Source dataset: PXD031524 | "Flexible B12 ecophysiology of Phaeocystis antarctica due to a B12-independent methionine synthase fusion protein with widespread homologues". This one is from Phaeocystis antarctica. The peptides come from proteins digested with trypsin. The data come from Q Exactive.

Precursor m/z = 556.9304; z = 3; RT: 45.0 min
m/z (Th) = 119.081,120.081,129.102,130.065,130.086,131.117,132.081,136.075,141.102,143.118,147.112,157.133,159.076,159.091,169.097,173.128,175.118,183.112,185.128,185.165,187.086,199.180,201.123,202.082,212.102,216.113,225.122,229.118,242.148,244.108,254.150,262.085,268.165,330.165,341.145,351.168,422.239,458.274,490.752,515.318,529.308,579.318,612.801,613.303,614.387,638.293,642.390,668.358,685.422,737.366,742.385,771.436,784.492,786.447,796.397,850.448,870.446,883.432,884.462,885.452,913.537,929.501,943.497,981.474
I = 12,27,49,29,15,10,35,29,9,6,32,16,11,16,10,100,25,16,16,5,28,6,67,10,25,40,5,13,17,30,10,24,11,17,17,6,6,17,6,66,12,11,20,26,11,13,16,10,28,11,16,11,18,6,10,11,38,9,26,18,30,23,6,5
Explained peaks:
147.112	y1 +K
422.239	y3 +FQ
884.462	y7
612.801	y10²⁺ +PNE
244.108	b2 +GW
129.102	y1-H2O
130.086	y1-NH3
216.113	a2
120.081	imm. F
159.091	imm. W
613.303	y10²⁺ M+1
Best hit: GWSNPNEPEHVFQK
Match probability: 90%
Could also be: n/a
Modified residues: none; Theoretical neutral mass: 1667.7692 Da; Mass error: +0.1 ppm; Share of listed intensity explained: 23%; Bond coverage: 5 of 13; Observed mass: 1667.769 Da